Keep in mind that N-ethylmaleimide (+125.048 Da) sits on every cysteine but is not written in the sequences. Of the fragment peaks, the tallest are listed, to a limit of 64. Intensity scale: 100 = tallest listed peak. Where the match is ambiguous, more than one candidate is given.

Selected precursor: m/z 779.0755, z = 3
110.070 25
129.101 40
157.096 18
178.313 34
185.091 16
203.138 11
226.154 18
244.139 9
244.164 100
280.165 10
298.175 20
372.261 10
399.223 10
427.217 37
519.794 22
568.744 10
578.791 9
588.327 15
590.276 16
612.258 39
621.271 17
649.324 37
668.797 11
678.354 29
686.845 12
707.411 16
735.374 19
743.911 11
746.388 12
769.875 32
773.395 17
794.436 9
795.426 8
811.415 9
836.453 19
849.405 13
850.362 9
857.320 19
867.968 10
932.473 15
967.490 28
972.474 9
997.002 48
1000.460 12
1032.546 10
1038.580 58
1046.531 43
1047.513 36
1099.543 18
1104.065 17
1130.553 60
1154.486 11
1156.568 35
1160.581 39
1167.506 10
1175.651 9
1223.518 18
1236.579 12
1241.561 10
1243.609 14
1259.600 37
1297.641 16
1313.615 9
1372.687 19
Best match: KLDEDFTPTLHPVQLEEVPK [99%]
Modified residues: none
Formula: C106H167N25O34
Calculated monoisotopic mass: 2334.2107 Da
Precursor error: -2.6 ppm
Intensity explained: 44%
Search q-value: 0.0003
Order not shown by the fragments: L2-F6, P8-T9, P12-Q14, P19-K20
Identified fragments:
Imm-H	110.070
y1-H2O	129.101
y2-H2O	226.154
y2	244.164
y9 2+	519.794
y10 2+	588.327
b11 2+	649.324
y13 2+	743.911
prec-NH3 3+	773.395
y14 2+	794.436
b14 2+	811.415
b7	849.405
b15 2+	867.968
b16 2+	932.473
b17 2+	997.002
y9	1038.580
b18 2+	1046.531
b9	1047.513
y19 2+	1104.065
b10	1160.581
y10	1175.651
b11	1297.641

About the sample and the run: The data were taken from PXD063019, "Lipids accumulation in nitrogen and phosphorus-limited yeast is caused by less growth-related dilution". The study's record names Yarrowia lipolytica and Rhodotorula toruloides. The sample: strain: IFO0880; material: cells; method: label-free data-dependent acquisition, Orbitrap Fusion Lumos. The digesting enzyme was trypsin. Peptides were fragmented with HCD.